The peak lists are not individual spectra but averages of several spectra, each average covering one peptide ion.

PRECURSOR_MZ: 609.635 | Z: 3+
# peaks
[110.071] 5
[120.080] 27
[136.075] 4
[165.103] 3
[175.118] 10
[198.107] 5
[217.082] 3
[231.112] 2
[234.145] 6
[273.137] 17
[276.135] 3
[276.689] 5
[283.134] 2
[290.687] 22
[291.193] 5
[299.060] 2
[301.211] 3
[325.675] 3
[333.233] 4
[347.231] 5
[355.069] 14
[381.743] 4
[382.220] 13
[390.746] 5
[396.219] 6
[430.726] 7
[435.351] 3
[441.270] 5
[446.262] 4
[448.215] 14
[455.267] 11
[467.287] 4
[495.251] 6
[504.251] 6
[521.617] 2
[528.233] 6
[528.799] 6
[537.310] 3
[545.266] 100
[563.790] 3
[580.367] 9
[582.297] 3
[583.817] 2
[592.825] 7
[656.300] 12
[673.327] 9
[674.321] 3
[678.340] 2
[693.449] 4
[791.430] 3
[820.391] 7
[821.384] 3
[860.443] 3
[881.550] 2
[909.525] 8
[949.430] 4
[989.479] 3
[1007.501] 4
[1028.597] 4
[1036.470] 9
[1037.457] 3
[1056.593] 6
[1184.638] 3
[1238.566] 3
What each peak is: F immonium = 120.080 | y1 = 175.118 | internal SE = 217.082 | b3-H3PO4^2 = 234.145 | y5^2 = 273.137 | internal FQ = 276.135 | b3^2 = 283.134 | b4-H3PO4^2 = 290.687 | b4-H3PO4^2+i = 291.193 | b1 = 301.211 | b5-H3PO4^2 = 347.231 | b6-H3PO4^2 = 390.746 | b5^2 = 396.219 | b6-H2O^2 = 430.726 | y4 = 448.215 | b7-H3PO4^2 = 455.267 | b3-H3PO4 = 467.287 | b7-H2O^2 = 495.251 | b7^2 = 504.251 | y5-NH3 = 528.233 | b8-H3PO4^2 = 528.799 | y5 = 545.266 | b4-H3PO4 = 580.367 | b9-H3PO4^2 = 592.825 | y6-NH3 = 656.300 | y6 = 673.327 | y6+i = 674.321 | b4 = 678.340 | b5-H3PO4 = 693.449 | b5 = 791.430 | y7 = 820.391 | y7+i = 821.384 | b6-H2O = 860.443 | b7-H3PO4 = 909.525 | y8 = 949.430 | b7-H2O = 989.479 | b7 = 1007.501 | y9 = 1036.470 | y9+i = 1037.457 | b8-H3PO4 = 1056.593 | b9-H3PO4 = 1184.638
Assignment: [+144.1021]-RPS[+79.9663]LLSEFQPGSER [very strong]
Formula: C73[13C]3H124N22[15N]O27P | Share of listed intensity explained: 79% | Protein: Nuclear receptor corepressor 2 (Ncor2, Q9WU42) | Location: 65-78 | Taxon: Mus musculus | Order not shown by the fragments: P2-S3, G11-E13

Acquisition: The sample originates from Mus musculus. Fragmentation: HCD.